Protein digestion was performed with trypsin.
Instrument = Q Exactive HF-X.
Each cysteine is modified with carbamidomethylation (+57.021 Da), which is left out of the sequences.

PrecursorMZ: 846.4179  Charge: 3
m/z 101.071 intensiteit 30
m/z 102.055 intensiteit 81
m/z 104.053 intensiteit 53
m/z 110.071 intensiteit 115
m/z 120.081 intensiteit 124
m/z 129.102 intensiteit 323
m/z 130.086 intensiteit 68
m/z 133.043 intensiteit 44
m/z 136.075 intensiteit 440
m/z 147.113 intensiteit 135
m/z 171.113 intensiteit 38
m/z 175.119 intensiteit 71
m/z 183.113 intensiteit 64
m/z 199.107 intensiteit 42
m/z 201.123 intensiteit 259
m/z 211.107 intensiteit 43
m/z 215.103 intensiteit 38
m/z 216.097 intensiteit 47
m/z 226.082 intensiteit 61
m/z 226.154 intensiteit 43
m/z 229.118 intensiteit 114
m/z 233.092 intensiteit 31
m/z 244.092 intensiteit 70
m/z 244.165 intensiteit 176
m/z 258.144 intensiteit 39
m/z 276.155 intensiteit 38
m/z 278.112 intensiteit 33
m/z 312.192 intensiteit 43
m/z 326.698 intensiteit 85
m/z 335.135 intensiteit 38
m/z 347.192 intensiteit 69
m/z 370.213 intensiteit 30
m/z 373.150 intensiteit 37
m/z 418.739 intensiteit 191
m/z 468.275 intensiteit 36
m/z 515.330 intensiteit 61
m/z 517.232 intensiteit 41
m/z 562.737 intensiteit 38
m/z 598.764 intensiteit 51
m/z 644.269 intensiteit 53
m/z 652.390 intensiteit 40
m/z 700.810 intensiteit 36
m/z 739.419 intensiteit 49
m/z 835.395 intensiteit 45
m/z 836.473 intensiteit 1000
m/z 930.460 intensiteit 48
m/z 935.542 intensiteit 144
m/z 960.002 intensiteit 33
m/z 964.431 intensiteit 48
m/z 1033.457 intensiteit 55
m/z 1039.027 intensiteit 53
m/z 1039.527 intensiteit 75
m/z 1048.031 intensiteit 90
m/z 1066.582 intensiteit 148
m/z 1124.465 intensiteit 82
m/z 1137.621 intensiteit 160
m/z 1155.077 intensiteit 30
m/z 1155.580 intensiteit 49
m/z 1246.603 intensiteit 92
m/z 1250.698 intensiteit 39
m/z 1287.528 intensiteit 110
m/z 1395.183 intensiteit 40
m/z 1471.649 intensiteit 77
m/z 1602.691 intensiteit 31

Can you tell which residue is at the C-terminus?
Arginine [R].

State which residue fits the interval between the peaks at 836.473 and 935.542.
It works out to 99.069, which fits valine (V) (residue mass 99.068).

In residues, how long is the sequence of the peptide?
Length: 22 residues.

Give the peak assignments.
175.12 y1 +R
515.33 y5
652.39 y6 +H
326.70 y6 2+
739.42 y7 +S
370.21 y7 2+
836.47 y8 +P
418.74 y8 2+
935.54 y9 +V
468.28 y9 2+
1066.58 y10 +M
1137.62 y11 +A
1250.70 y12 +L
835.40 b7
964.43 b8 +E
1124.47 b9 +C
562.74 b9 2+
1287.53 b10 +Y
644.27 b10 2+
700.81 b11 2+ +L
1471.65 b12 +A
1602.69 b13 +M
199.11 b2-NH3
171.11 internal AV
215.10 internal VD
278.11 internal NY
101.07 imm Q
102.06 imm E
104.05 imm M
110.07 imm H
133.04 imm C(cam)
136.08 imm Y

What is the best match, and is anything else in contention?
KSVDNYQECYLAMVPSHAVVAR
ID confidence: 99%
Runners-up: none

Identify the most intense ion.
The peak at m/z 836.473 is the ion y8, which here means the last 8 residues (PSHAVVAR), charge 1+.

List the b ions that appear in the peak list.
b7, b8, b9, b10, b11, b12 and b13.

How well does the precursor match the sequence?
The expected m/z is 846.4140, making the error +4.6 ppm.